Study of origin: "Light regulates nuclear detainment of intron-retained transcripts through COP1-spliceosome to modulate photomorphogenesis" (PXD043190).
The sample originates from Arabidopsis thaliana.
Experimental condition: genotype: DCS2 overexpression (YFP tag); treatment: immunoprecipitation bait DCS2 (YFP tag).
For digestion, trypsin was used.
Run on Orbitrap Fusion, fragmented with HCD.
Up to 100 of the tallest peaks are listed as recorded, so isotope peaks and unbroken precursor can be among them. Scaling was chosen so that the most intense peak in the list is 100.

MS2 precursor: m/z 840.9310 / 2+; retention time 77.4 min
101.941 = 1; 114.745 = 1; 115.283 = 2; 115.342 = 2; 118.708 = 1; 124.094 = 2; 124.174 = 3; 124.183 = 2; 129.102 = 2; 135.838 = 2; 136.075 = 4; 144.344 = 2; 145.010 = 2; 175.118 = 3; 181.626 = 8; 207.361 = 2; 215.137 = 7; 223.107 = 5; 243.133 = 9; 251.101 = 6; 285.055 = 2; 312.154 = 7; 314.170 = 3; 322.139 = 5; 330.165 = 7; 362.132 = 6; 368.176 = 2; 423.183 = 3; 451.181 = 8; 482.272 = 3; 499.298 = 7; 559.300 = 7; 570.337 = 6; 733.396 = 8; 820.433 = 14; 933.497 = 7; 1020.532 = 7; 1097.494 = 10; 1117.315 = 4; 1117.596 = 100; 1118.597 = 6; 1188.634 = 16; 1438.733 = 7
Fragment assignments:
mz,ion
175.118,y1
499.298,y5
570.337,y6
733.396,y7
820.433,y8
1020.532,y10
1117.596,y11
559.300,y11++
1188.634,y12
1438.733,y14
243.133,b2
330.165,b3
482.272,y5-NH3
312.154,b3-H2O
215.137,a2
223.107,int. SY-CO
251.101,int. SY
322.139,int. SYA
451.181,int. ESYA
136.075,imm Y
1118.597,y11 iso1
ID: IESYAPSLSYAPVGAR (0.99)
Molecular formula: C76H117N19O24 | Theoretical neutral mass: 1679.8519 Da | From protein: Protein FLUORESCENT IN BLUE LIGHT, chloroplastic (FLU, Q940U6) | Location: 173-188 | Precursor neutral mass: 1679.847 Da